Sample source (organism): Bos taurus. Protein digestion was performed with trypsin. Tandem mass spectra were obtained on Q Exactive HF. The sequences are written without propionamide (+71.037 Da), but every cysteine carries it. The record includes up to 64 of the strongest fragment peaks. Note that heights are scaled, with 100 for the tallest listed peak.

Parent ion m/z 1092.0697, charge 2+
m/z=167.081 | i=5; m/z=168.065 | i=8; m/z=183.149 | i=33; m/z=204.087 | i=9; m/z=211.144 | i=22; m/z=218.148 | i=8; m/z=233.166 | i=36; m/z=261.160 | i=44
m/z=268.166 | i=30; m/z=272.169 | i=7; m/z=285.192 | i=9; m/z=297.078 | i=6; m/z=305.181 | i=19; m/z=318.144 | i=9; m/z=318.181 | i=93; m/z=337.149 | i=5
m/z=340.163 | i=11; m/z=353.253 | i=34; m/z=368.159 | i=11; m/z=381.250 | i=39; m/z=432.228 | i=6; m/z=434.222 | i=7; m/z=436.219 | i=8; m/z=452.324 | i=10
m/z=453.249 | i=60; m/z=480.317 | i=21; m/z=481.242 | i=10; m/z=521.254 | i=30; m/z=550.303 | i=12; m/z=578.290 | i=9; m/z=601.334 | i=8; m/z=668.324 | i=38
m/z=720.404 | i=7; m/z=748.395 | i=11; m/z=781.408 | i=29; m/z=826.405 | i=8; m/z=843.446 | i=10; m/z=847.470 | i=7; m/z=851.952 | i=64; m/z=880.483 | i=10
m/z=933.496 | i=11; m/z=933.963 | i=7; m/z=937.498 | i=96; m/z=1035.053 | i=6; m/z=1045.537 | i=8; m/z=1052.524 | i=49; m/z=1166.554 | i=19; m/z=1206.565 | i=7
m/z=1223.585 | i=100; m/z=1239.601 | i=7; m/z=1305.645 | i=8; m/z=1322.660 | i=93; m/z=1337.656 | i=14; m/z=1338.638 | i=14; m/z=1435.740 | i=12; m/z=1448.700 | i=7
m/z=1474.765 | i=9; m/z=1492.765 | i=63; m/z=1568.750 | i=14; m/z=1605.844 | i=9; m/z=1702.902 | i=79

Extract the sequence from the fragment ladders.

Converting the precursor at m/z 1092.0697 (2+) to neutral mass gives 2182.125 Da.

Start at 19.018 (water plus a proton) and follow the y series from the C-terminus:
y2 218.148: +199.130 = possibly A + K (order not shown)
y3 305.181: +87.033 = S
y4 434.222: +129.041 = E
y5 521.254: +87.032 = S
y6 668.324: +147.070 = F
y7 781.408: +113.084 = L/I
y8 880.483: +99.075 = V
y9 937.498: +57.015 = G
y10 1052.524: +115.026 = a gap consistent with D
y11 1166.554: +114.030 = N
y12 1223.585: +57.031 = G
y13 1322.660: +99.075 = V
y14 1435.740: +113.080 = L/I
y15 1492.765: +57.025 = G
y16 1605.844: +113.079 = L/I
y17 1702.902: +97.058 = P
Mass difference, last y ion to MH+: 480.23 = a gap that this step does not resolve

Reading the b ions from the N-terminus, with a proton (1.007) as the start:
b2 261.160: +260.153 = possibly F + L/I (order not shown)
b3 318.181: +57.021 = G
b4 481.242: +163.061 = Y
b5 578.290: +97.048 = P
b7 748.395: +170.105 = possibly A + V, or G + L/I (order not shown)

Partial sequence: [260.153]GYPLGLVGN[115.026]GVLFSES[199.130]. Any L could be I.

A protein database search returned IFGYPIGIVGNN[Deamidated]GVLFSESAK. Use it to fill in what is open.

IF accounts for the 260.153 gap (calc. 260.152).
N[Deamidated] accounts for the 115.026 gap (calc. 115.027).
AK accounts for the 199.130 gap (calc. 199.132).
Whole peptide: calculated 2182.131 Da, measured 2182.125.

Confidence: 99%
Peak annotations: 218.148 = y2, 305.181 = y3, 434.222 = y4, 521.254 = y5, 668.324 = y6, 781.408 = y7, 880.483 = y8, 937.498 = y9, 1052.524 = y10, 1166.554 = y11, 1223.585 = y12, 1322.660 = y13, 1435.740 = y14, 1492.765 = y15, 1605.844 = y16, 1702.902 = y17, 851.952 = y17(2+), 933.496 = y18(2+), 261.160 = b2, 318.181 = b3, 481.242 = b4, 578.290 = b5, 748.395 = b7, 1206.565 = y12-NH3, 1305.645 = y13-NH3, 1474.765 = y15-H2O, 843.446 = y17-NH3(2+), 233.166 = a2, 453.249 = a4, 550.303 = a5, 720.404 = a7, 183.149 = internal PI-CO, 211.144 = internal PI, 268.166 = internal PIG, 318.144 = internal GYP, 368.159 = internal FGY, 381.250 = internal PIGI, 480.317 = internal PIGIV